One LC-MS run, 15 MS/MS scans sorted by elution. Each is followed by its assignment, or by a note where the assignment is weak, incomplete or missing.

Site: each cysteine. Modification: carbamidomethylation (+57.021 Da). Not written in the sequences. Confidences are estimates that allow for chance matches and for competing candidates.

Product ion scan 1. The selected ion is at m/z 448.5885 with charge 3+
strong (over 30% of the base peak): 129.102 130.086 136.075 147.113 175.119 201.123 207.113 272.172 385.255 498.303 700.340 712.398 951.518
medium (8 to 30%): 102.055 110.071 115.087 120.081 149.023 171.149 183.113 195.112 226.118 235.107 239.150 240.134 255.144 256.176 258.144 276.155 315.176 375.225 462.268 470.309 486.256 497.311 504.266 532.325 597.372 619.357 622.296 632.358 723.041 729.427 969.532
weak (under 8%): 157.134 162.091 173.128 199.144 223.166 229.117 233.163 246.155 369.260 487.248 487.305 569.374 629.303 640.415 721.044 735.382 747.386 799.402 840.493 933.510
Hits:
1) VRIEVDKEVEK [0.99]
Assigned peaks:
147.113	y1
276.155	y2
375.225	y3
504.266	y4
632.358	y5
747.386	y6
256.176	b2
369.260	b3
498.303	b4
597.372	b5
712.398	b6
840.493	b7
969.532	b8
129.102	y1-H2O
130.086	y1-NH3
258.144	y2-H2O
486.256	y4-H2O
239.150	b2-NH3
120.081	b2-NH3(2+)
951.518	b8-H2O
470.309	a4
569.374	a5
102.055	imm. E

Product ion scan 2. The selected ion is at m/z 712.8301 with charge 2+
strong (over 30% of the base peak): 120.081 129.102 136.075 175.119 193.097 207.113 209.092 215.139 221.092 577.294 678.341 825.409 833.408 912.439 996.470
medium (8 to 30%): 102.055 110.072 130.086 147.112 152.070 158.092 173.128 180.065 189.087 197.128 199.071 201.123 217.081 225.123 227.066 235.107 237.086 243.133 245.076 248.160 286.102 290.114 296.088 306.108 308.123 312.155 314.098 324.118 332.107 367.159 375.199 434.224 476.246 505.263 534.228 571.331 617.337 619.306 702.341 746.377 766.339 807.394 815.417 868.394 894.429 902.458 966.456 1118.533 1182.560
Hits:
1) ELSESLM[Oxidation]NAGETK [0.90]
Assigned peaks:
147.112	y1
248.160	y2
434.224	y4
505.263	y5
619.306	y6
766.339	y7
966.456	y9
243.133	b2
129.102	y1-H2O
130.086	y1-NH3
702.341	y7-CH4SO
902.458	y9-CH4SO
1118.533	y11-CH4SO
225.123	b2-H2O
312.155	b3-H2O
102.055	a1
215.139	a2
Probable second peptide in the scan: EDSVYSESQINR/2 at m/z 713.82, with y1 175.119, b2 245.076, b3 332.107, y5 617.337, y6 746.377, y7 833.408, y8 996.470

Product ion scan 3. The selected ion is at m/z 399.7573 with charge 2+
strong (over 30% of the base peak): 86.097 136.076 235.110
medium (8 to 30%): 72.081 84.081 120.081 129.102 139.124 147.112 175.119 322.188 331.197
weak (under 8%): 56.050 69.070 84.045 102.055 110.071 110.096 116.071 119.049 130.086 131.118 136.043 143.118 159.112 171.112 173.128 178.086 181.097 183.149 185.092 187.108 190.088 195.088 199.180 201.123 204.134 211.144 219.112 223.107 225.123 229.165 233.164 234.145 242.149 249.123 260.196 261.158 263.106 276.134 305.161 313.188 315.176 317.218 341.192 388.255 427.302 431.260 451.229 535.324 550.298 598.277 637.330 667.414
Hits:
1) IQIIPSK [0.95]
Assigned peaks:
147.112	y1
234.145	y2
331.197	y3
242.149	b2
129.102	y1-H2O
130.086	y1-NH3
313.188	y3-H2O
667.414	y6-H2O
225.123	b2-NH3
84.045	imm. Q-NH3
84.081	imm. K-NH3
86.097	imm. L/I

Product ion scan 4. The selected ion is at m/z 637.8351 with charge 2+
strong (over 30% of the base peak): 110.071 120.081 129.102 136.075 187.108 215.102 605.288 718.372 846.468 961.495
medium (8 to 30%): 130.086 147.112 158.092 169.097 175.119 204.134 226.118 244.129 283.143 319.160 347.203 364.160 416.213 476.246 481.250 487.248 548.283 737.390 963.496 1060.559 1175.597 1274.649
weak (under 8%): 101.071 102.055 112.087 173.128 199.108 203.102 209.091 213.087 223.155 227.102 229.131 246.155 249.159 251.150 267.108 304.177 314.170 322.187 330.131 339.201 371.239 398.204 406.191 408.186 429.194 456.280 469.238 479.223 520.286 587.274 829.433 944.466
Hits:
1) VDVDKLEETAR [0.99]
Assigned peaks:
175.119	y1
246.155	y2
347.203	y3
476.246	y4
605.288	y5
718.372	y6
846.468	y7
961.495	y8
481.250	y8(2+)
1060.559	y9
1175.597	y10
215.102	b2
314.170	b3
429.194	b4
158.092	y1-NH3
229.131	y2-NH3
587.274	y5-H2O
829.433	y7-NH3
944.466	y8-NH3
187.108	a2
1274.649	prec
244.129	int DK
330.131	int DVD
456.280	int VDKL
102.055	imm. E
112.087	imm. R-NH3

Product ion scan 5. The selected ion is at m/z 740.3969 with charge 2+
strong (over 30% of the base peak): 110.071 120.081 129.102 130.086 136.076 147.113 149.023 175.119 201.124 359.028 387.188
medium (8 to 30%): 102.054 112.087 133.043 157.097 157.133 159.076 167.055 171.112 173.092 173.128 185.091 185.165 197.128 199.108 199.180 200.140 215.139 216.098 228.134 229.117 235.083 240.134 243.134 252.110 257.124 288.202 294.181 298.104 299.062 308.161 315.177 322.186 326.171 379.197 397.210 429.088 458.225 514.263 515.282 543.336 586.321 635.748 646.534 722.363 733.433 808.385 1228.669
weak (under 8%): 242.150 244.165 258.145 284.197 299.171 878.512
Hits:
1) NHTGTHVLNFALR [0.55]
Assigned peaks:
175.119	y1
288.202	y2
733.433	y6
1228.669	y11
252.110	b2
235.083	b2-NH3
110.071	imm. H
112.087	imm. R-NH3
120.081	imm. F

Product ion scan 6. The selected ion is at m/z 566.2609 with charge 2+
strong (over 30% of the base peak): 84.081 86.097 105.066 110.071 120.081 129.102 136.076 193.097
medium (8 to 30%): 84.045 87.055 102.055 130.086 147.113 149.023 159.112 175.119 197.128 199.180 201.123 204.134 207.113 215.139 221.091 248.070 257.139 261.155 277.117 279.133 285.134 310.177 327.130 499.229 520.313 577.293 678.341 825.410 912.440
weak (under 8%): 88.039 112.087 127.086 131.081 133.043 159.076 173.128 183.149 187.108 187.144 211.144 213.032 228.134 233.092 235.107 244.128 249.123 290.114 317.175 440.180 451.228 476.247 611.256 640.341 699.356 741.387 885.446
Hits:
1) SCFEYALNK [0.90]
Assigned peaks:
147.113	y1
261.155	y2
248.070	b2
129.102	y1-H2O
130.086	y1-NH3
244.128	y2-NH3
440.180	int FEY
84.045	imm. E-H2O
84.081	imm. K-NH3
86.097	imm. L/I
87.055	imm. N
102.055	imm. E
120.081	imm. F
133.043	imm. C(cam)
136.076	imm. Y
Probable second peptide in the scan: GYSFTTTAER/2 at m/z 566.77, with y1 175.119, b2 221.091, y4 476.247, y5 577.293, y6 678.341, y7 825.410, y8 912.440

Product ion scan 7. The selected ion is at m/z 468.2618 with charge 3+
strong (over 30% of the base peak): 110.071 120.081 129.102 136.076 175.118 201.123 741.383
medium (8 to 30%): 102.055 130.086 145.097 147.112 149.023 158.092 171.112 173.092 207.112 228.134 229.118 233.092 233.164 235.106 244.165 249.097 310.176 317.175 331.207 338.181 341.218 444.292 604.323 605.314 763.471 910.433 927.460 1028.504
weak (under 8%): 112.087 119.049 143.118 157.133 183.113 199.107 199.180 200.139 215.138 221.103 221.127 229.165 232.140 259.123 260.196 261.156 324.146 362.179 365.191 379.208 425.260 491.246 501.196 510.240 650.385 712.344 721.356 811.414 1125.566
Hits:
1) IDIENIHNLPPK [0.90]
Assigned peaks:
147.112	y1
244.165	y2
341.218	y3
171.112	y3(2+)
229.118	b2
129.102	y1-H2O
130.086	y1-NH3
201.123	a2
365.191	int NIH
102.055	imm. E
110.071	imm. H

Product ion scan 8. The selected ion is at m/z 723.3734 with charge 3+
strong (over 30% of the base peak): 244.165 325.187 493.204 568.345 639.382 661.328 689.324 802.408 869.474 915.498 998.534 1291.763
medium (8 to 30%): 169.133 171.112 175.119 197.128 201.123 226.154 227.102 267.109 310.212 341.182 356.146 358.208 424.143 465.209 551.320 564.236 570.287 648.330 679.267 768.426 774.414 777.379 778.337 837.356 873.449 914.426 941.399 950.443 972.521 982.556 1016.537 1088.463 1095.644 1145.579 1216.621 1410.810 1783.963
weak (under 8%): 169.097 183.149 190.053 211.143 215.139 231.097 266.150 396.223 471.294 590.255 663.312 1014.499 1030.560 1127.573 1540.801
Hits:
1) GITPAQEKDTLTHCINELK [0.60]
Assigned peaks:
1014.499	y8
1127.573	y9
171.112	b2
244.165	a3

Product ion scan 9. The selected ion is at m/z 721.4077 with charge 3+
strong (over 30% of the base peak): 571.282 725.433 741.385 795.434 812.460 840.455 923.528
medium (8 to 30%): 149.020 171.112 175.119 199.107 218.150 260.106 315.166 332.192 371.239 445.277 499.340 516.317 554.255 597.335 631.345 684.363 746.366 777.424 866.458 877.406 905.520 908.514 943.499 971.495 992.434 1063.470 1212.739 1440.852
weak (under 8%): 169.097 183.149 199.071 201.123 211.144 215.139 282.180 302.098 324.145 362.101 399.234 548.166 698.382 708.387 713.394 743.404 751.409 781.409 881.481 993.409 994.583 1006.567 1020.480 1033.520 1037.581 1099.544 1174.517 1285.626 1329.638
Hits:
1) APLITETASLELPTPEPVRK [0.90]
Assigned peaks:
499.340	y4
725.433	y6
923.528	y8
169.097	b2
282.180	b3
905.520	y8-H2O
1037.581	y19-NH3(2+)
708.387	b7-H2O
866.458	b9-H2O
Probable second peptide in the scan: RLEGDIGVMQADMDDAINAK/3 at m/z 721.35, with y2 218.150, y3 332.192, b3 399.234, y4 445.277, b5 571.282, b6 684.363, b7 741.385, y7 746.366, b8 840.455, y8 877.406, b9 971.495, y9 992.434, y10 1063.470

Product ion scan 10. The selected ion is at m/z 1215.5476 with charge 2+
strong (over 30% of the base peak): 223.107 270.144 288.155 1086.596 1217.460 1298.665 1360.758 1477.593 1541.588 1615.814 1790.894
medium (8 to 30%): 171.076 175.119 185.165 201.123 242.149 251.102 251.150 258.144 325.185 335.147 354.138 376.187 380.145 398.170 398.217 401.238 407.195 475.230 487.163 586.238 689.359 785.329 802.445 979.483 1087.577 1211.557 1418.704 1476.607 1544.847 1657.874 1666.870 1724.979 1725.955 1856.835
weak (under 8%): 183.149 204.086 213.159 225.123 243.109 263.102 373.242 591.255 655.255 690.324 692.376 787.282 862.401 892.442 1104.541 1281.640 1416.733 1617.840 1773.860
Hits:
1) STVIFDVKPWGDDTDM[Oxidation]AEMEK [0.55]
Assigned peaks:
407.195	y3
288.155	b3
401.238	b4
258.144	y2-H2O
171.076	b2-H2O
270.144	b3-H2O
373.242	a4

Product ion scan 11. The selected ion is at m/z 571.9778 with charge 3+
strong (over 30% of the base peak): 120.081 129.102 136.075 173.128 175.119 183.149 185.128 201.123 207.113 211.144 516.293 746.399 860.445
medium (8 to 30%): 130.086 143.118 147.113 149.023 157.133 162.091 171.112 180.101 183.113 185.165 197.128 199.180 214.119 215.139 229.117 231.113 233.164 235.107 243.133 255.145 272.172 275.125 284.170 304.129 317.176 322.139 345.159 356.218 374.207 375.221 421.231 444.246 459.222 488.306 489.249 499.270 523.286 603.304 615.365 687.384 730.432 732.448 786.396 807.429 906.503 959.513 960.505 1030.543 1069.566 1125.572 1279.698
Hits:
1) SFSIPIYVCLLHHK [0.99]
Assigned peaks:
147.113	y1
284.170	y2
421.231	y3
807.429	y6
906.503	y7
1069.566	y8
1279.698	y10
235.107	b2
322.139	b3
129.102	y1-H2O
130.086	y1-NH3
304.129	b3-H2O
207.113	a2
374.207	int PIY
120.081	imm. F
136.075	imm. Y

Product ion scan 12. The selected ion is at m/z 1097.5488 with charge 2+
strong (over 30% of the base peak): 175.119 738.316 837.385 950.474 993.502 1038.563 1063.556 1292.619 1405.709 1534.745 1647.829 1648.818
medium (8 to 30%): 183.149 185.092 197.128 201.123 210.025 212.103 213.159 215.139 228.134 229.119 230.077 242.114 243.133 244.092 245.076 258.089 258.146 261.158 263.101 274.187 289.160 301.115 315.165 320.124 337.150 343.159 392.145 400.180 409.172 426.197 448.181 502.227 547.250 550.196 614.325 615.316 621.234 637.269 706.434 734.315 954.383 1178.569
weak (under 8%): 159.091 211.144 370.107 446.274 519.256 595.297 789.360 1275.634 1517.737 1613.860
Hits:
1) FGDQVLEINDILVTGCSGTR [0.99]
Assigned peaks:
175.119	y1
637.269	y6
738.316	y7
837.385	y8
950.474	y9
1063.556	y10
1178.569	y11
1292.619	y12
1405.709	y13
1534.745	y14
1647.829	y15
320.124	b3
448.181	b4
547.250	b5
1517.737	y14-NH3
519.256	a5
201.123	int VT
213.159	int VL
215.139	int LE-CO
228.134	int QV
229.119	int DI
230.077	int ND
243.133	int LE
244.092	int DQ
258.146	int VTG
301.115	int GDQ
343.159	int DQV
400.180	int GDQV

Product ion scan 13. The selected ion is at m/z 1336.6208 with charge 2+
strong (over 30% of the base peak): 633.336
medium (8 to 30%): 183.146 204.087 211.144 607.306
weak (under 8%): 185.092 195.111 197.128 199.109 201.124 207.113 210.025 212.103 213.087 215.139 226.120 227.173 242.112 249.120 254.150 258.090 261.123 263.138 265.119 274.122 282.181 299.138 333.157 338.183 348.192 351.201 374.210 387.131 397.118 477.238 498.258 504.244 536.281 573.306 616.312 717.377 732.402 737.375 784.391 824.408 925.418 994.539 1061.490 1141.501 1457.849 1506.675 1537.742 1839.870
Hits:
1) AFYPLLSTDM[Oxidation]FNM[Oxidation]DYVVPPTYR [0.60]
Assigned peaks:
338.183	y2
536.281	y4
633.336	y5
732.402	y6
994.539	y8
616.312	y5-NH3
197.128	int VP
199.109	int PT
201.124	int LS
211.144	int PL
227.173	int LL
261.123	int YP
263.138	int YV
265.119	int TY
374.210	int YPL
477.238	int DYVV

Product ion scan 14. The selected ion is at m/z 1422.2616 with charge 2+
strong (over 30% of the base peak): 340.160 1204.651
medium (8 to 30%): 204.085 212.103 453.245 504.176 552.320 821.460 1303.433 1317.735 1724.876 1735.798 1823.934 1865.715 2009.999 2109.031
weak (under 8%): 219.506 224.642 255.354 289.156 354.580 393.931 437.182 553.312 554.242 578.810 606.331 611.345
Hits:
1) GLLPNQLVDAVNEYLPSSLGSSSTIIR [0.60]
Assigned peaks:
1204.651	y12
1317.735	y13
1823.934	b17
606.331	b6-NH3
340.160	int PNQ
453.245	int LPNQ

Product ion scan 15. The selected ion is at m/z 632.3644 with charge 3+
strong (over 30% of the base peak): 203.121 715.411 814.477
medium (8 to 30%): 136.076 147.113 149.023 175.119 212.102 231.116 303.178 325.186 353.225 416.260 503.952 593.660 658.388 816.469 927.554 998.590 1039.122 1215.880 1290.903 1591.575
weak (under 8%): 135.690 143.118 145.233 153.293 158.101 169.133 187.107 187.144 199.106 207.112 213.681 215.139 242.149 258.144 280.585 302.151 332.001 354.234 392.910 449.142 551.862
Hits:
1) MVAVAPNLTALVGELLGAR [0.99]
Assigned peaks:
175.119	y1
303.178	y3
416.260	y4
658.388	y6
715.411	y7
814.477	y8
927.554	y9
998.590	y10
231.116	b2
302.151	b3
203.121	a2
187.144	int LT-CO
212.102	int PN
215.139	int LT
242.149	int AVA
325.186	int PNL

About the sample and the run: The sample derives from Schistosoma mansoni. Peptides were produced with trypsin as the protease.